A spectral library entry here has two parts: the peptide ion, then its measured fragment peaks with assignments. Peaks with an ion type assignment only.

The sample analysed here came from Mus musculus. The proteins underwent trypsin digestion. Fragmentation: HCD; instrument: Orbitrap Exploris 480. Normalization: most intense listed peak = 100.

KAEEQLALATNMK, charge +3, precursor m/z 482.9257
157.13	90	int. LA-CO
173.09	19	int. AT
185.13	46	int. LA
201.09	18	int. AE
216.10	22	int. TN
278.15	31	y2
287.14	19	int. ATN
392.20	31	y3
493.24	53	y4
564.28	95	y5
569.26	40	b5-NH3
586.28	88	b5
677.36	100	y6
699.37	64	b6
748.40	40	y7
770.40	21	b7
How sure: secure, 99%